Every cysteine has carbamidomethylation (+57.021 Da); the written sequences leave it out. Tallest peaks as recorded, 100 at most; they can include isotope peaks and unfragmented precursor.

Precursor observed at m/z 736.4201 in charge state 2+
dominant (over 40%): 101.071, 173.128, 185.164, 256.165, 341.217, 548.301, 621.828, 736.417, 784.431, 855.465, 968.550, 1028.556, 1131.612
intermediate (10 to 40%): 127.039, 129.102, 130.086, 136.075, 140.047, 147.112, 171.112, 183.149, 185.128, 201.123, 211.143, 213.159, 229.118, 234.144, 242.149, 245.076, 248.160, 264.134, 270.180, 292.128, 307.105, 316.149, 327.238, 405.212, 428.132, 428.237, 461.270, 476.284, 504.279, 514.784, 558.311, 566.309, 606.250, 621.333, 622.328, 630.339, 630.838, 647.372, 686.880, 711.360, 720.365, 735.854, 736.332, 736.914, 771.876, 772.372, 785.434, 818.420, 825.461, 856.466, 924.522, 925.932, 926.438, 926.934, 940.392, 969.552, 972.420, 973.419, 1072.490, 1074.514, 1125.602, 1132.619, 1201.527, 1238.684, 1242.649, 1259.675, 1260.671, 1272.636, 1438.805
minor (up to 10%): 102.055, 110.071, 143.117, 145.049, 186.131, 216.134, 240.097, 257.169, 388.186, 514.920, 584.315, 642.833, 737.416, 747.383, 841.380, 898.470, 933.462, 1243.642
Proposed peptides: {"VIQYLAHVSGGLSK": 0.99}
Modified residues: none | Monoisotopic mass: 1470.8195 Da | Explained intensity: 71% | Bond coverage: 12 of 13 | Precursor neutral mass: 1470.826 Da
Peak labels: y9 855.465, a2 185.164, prec++ 736.417, y11 1131.612, b3 341.217, y8 784.431, y6 548.301, y10 968.550, imm Q 101.071, y12-NH3++ 621.828, LS-CO internal 173.128, b2 213.159, y2 234.144, y12-NH3++ isotope 622.328, prec++ isotope 736.914, y12 1259.675, y7 647.372, y1-H2O 129.102, LA internal 185.128, y12++ 630.339, y1 147.112, y12-H2O++ 621.333, b4 504.279, y12-NH3 1242.649, y11 isotope 1132.619, IQ internal 242.149, GL internal 171.112, y9 isotope 856.466, y13++ 686.880, y10 isotope 969.552, y8 isotope 785.434, QY internal 292.128, LS internal 201.123, y12++ isotope 630.838, y12 isotope 1260.671, IQY internal 405.212, y5 461.270, y1-NH3 130.086, y11++ 566.309, b7 825.461, b8 924.522, b11 1125.602, a4 476.284, y9++ 428.237, imm Y 136.075, QY-CO internal 264.134, b12 1238.684, imm H 110.071, prec++ 2nd isotope 737.416, y2-H2O 216.134, LA internal isotope 186.131, GL-CO internal 143.117

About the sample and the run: Organism: Actinia fragacea. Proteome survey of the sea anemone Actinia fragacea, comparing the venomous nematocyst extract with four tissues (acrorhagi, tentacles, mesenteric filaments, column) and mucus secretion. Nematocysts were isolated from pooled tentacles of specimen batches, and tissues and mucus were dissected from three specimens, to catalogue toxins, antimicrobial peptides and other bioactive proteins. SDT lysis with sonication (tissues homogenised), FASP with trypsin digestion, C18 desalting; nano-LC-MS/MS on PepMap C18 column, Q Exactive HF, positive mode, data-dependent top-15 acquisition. Proteins were cut into peptides with trypsin. The instrument in this experiment was Q Exactive HF.